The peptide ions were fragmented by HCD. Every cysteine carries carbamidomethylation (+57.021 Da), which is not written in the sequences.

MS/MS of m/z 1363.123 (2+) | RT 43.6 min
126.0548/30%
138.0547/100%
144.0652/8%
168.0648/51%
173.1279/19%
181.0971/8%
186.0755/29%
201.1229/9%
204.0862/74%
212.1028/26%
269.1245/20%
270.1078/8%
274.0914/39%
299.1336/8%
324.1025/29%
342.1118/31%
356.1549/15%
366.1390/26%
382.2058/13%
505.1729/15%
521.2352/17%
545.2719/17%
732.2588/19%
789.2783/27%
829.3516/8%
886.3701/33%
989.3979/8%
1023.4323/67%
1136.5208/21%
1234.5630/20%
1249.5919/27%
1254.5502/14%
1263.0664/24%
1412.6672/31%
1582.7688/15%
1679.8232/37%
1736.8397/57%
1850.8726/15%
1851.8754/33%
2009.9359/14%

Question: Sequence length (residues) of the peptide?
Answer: 25 residues long.

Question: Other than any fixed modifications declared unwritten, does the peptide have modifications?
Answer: Yes (deamidation on N10).

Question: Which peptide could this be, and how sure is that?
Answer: SLGPNSCSAN(deam)GPGLYLIHGPNLYCY (near certain, 98%)

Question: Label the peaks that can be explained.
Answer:
342.1118 y2
505.1729 y3
829.3516 y6
886.3701 y7
1023.4323 y8
1136.5208 y9
1249.5919 y10
1412.6672 y11
1582.7688 y13
1679.8232 y14
1736.8397 y15
1851.8754 y16
2009.9359 y18
1234.5630 y22²⁺
1263.0664 y23²⁺
201.1229 b2
989.3979 b10
324.1025 y2-H2O
1254.5502 y23-NH3²⁺
173.1279 a2
212.1028 int(PN)
269.1245 int(GPN)
270.1078 int(N(deam)GP)
299.1336 int(PNS)
356.1549 int(GPNS)
382.2058 int(LGPN)